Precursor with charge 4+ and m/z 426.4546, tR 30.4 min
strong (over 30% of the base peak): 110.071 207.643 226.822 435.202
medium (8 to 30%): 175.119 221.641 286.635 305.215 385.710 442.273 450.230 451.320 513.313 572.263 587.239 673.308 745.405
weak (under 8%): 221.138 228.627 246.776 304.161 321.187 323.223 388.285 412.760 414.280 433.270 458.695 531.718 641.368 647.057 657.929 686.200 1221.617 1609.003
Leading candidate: [TMTpro]-HAQEEMTHMQ[Deamidated]R
Chance of being right: 0.99
PTMs: a TMTpro tag on the N-terminus and deamidation on Q10 | Monoisotopic mass: 1701.7888 Da | Mass error: +0.3 ppm | Backbone bonds with an ion: 10 of 10 | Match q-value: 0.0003
Explained peaks:
y1: 175.119
y2: 304.161
y3: 435.202
y4: 572.263
y4²⁺: 286.635
y5: 673.308
y8²⁺: 531.718
b1: 442.273
b1²⁺: 221.641
b2: 513.313
b3: 641.368
b3²⁺: 321.187
b4²⁺: 385.710
b5²⁺: 450.230
y9-NH3²⁺: 587.239
a1: 414.280
Imm-H: 110.071
intact tag: 305.215

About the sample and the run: Proteins were subjected to digestion with trypsin. Instrument: Orbitrap Fusion Lumos.